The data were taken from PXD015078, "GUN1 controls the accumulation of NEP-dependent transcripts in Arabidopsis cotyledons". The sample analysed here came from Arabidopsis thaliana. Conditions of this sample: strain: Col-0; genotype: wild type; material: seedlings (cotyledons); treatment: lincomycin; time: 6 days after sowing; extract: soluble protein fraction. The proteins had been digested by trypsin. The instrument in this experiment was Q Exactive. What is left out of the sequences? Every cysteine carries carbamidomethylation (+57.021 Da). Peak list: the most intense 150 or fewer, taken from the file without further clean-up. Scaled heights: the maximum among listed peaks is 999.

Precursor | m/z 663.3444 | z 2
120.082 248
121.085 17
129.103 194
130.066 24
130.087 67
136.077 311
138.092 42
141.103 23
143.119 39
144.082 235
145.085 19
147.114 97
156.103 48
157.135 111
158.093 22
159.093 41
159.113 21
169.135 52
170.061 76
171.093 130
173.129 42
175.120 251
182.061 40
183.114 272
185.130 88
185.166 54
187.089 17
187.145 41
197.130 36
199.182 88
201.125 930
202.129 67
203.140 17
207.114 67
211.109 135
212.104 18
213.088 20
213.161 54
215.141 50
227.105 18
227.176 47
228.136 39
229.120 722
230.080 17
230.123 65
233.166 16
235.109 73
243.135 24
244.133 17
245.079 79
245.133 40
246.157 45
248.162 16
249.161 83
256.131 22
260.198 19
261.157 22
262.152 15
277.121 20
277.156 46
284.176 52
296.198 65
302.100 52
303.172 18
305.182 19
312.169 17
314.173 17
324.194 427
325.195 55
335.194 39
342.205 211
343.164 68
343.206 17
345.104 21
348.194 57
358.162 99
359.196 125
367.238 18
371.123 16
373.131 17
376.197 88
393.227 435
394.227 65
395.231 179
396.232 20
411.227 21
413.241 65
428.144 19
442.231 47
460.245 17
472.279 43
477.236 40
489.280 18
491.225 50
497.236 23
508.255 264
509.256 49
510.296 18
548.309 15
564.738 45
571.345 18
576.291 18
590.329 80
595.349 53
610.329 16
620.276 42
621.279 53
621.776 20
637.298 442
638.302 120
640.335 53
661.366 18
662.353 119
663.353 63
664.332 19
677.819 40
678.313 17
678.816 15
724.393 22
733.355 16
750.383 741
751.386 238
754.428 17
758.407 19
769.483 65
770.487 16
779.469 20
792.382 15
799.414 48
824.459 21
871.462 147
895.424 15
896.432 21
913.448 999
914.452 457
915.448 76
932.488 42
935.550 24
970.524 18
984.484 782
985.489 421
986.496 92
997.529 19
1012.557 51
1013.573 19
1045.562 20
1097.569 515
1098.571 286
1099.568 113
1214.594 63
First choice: EVLAYLEDFAR (confidence 0.99)
Mods: none | Formula: C61H92N14O19 | Theoretical neutral mass: 1324.6663 Da | Mass error: +6.0 ppm | Backbone bonds with an ion: 9 of 10 | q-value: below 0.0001 | Taxon: Arabidopsis thaliana | Precursor neutral mass: 1324.674 Da | Order taken from the database: E1-V2
Labelled peaks: F immonium 120.082; F immonium 13C 121.085; Y immonium 136.077; internal-LA-CO 157.135; y1-NH3+ 158.093; y1+ 175.120; internal-LA 185.130; internal-VL-CO 185.166; a2+ 201.125; a2+ 13C 202.129; internal-AY-CO 207.114; b2-H2O+ 211.109; internal-VL 213.161; internal-LE-CO 215.141; b2+ 229.120; b2+ 13C 230.123; internal-AY 235.109; internal-LE 243.135; internal-ED 245.079; y2+ 246.157; internal-YL-CO 249.161; internal-YL 277.156; b3-H2O+ 324.194; b3-H2O+ 13C 325.195; b3+ 342.205; b3+ 13C 343.206; internal-LAY 348.194; internal-LED 358.162; y3-NH3+ 376.197; y3+ 393.227; y3+ 13C 394.227; b4-H2O+ 395.231; b4-H2O+ 13C 396.232; b4+ 413.241; internal-AYLE 477.236; y4-NH3+ 491.225; y4+ 508.255; y4+ 13C 509.256; y5-NH3+ 620.276; y5+ 637.298; y5+ 13C 638.302; y6-NH3+ 733.355; y6+ 750.383; y6+ 13C 751.386; y7+ 913.448; y7+ 13C 914.452; y7+ 13C2 915.448; y8+ 984.484; y8+ 13C 985.489; y8+ 13C2 986.496; y9+ 1097.569; y9+ 13C 1098.571; y9+ 13C2 1099.568